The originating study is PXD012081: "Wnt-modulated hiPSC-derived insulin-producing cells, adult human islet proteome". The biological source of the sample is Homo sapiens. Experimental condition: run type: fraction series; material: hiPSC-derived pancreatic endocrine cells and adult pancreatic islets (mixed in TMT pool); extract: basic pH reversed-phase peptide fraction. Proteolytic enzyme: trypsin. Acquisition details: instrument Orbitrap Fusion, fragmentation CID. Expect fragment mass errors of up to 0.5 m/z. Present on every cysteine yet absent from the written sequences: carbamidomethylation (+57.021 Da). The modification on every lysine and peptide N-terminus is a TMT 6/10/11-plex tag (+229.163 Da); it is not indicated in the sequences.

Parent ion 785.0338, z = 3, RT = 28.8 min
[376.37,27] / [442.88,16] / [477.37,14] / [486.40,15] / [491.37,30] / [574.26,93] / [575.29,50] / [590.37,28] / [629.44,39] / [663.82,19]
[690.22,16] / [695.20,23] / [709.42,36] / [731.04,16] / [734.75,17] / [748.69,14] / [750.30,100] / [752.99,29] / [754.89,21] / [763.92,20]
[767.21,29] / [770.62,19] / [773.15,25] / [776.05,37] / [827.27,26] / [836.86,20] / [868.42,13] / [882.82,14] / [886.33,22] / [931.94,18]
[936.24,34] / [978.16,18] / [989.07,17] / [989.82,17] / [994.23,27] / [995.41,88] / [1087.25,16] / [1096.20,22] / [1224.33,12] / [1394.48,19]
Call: ATQCHGSTGQCWCVDK (99%)
Modifications: only the fixed ones | Precursor mass error: -0.8 ppm | Source protein: Testican-1 (SPOCK1, Q08629) | Position in protein: 345-360 | Species: Homo sapiens | Residues the ladder does not order: A1-C4, T8-G9
Fragment ions:
[376.37,27] (y1) / [442.88,16] (b6++) / [477.37,14] (?) / [486.40,15] (b7++) / [491.37,30] (y2) / [574.26,93] (?) / [575.29,50] (?) / [590.37,28] (y3) / [629.44,39] (b10++) / [663.82,19] (?)
[690.22,16] (b4) / [695.20,23] (?) / [709.42,36] (b11++) / [731.04,16] (?) / [734.75,17] (?) / [748.69,14] (?) / [750.30,100] (y4) / [752.99,29] (?) / [754.89,21] (y11-H2O++) / [763.92,20] (y11++)
[767.21,29] (?) / [770.62,19] (?) / [773.15,25] (?) / [776.05,37] (?) / [827.27,26] (b5) / [836.86,20] (?) / [868.42,13] (?) / [882.82,14] (b13++) / [886.33,22] (?) / [931.94,18] (b14++)
[936.24,34] (y5) / [978.16,18] (?) / [989.07,17] (?) / [989.82,17] (b15++) / [994.23,27] (?) / [995.41,88] (?) / [1087.25,16] (?) / [1096.20,22] (y6) / [1224.33,12] (y7) / [1394.48,19] (?)